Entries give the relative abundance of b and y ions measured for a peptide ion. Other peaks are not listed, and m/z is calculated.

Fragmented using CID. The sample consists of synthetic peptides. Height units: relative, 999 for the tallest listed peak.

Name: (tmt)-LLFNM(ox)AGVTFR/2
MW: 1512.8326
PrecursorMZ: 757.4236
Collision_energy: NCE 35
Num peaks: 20
322.19 110 y2
343.25 849 b1
423.24 210 y3
456.34 899 b2
522.30 60 y4
579.32 220 y5
586.30 10 y10++
603.41 440 b3
650.36 250 y6
717.45 999 b4
797.40 80 y7
864.49 170 b5
911.44 330 y8
935.52 180 b6
992.54 140 b7
1058.51 679 y9
1091.61 440 b8
1171.59 789 y10
1192.66 180 b9
1339.73 140 b10

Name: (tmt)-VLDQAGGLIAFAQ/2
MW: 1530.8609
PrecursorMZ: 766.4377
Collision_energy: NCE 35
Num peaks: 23
218.11 44 y2
329.24 44 b1
365.18 200 y3
436.22 400 y4
442.32 67 b2
549.30 910 y5
557.35 133 b3
662.39 67 y6
685.41 67 b4
719.41 44 y7
756.45 311 b5
776.43 44 y8
813.47 44 b6
847.47 67 y9
870.49 89 b7
975.53 22 y10
983.57 511 b8
1090.55 67 y11
1096.66 999 b9
1167.69 822 b10
1203.64 44 y12
1314.76 800 b11
1385.80 400 b12

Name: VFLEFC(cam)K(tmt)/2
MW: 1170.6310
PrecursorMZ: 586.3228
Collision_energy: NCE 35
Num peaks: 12
247.14 320 b2
360.23 190 b3
376.28 609 y1
406.71 20 y4++
463.25 999 y5++
489.27 380 b4
536.31 949 y2
636.34 210 b5
683.37 689 y3
796.37 70 b6
812.42 330 y4
925.50 110 y5

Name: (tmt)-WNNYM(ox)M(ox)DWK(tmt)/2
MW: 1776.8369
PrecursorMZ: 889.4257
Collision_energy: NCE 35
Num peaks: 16
376.28 120 y1
416.25 50 b1
486.23 20 y5++
530.29 30 b2
562.36 999 y2
644.34 50 b3
677.38 40 y3
807.40 90 b4
954.43 30 b5
971.45 20 y5
1101.47 20 b6
1134.52 30 y6
1216.50 529 b7
1248.56 40 y7
1362.60 70 y8
1402.58 40 b8

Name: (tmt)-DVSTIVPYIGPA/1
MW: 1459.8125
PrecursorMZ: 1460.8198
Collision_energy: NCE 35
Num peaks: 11
444.27 20 b2
531.30 30 b3
617.33 40 y6
632.35 100 b4
716.40 20 y7
745.43 300 b5
844.50 999 b6
941.55 20 b7
1104.61 180 b8
1217.70 519 b9
1274.72 190 b10